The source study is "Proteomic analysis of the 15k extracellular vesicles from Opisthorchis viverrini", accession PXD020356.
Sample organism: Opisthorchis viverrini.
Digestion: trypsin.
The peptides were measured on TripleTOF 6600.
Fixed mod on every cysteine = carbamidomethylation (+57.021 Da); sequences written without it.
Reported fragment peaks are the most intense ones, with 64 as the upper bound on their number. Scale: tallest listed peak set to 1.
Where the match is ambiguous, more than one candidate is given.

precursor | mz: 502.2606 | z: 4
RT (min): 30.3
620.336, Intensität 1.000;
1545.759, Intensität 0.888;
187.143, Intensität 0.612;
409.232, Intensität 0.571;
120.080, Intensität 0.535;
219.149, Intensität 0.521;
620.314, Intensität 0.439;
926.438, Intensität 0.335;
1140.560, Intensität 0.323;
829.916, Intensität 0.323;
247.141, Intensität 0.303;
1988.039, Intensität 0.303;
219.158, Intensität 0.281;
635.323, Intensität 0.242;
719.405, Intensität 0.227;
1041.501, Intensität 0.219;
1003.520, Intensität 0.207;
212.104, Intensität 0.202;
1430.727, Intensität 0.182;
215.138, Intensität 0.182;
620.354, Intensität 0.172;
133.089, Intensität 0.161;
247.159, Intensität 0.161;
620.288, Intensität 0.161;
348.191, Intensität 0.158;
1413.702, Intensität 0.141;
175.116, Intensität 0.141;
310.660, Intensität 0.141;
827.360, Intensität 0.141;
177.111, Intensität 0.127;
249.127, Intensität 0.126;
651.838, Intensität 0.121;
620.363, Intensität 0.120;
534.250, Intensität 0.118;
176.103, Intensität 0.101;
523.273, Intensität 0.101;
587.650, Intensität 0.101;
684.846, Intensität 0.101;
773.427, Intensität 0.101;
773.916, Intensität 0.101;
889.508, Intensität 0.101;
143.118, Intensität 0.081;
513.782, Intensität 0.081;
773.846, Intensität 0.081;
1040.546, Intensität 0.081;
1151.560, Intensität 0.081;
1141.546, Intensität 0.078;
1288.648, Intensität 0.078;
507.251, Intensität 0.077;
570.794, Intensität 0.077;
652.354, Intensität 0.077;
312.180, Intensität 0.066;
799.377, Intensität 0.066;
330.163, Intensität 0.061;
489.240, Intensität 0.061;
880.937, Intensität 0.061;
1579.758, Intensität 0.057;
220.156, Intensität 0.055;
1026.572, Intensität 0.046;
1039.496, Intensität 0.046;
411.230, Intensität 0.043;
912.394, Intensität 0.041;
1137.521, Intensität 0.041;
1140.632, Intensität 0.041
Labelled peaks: 175.116 y1 +R; 312.180 y2 +H; 409.232 y3 +P; 523.273 y4 +N; 620.336 y5 +P; 719.405 y6 +V; 889.508 y8 +GL; 1026.572 y9 +H; 513.782 y9++; 651.838 y11++ +FE; 1430.727 y12 +Q; 1545.759 y13 +D; 829.916 y14++ +L; 247.141 b2 +VF; 348.191 b3 +T; 1413.702 y12-NH3; 635.323 b11-H2O++; 684.846 b12-H2O++; 219.149 a2; 1003.520 precursor++; 187.143 TL-CO internal; 212.104 PN internal; 215.138 TL internal; 330.163 TLD internal; 120.080 imm F
Peptide call: VFTLDQFEHGLVPNPHR
P(correct): 99%
PTMs: none
Molecular formula: C92H136N26O25
Calculated mass: 2005.0170 Da
Intensity explained: 59%
Bond coverage: 13 of 16
Precursor neutral mass: 2005.013 Da
Stretches of unproven order: V1-F2, F7-E8, G10-L11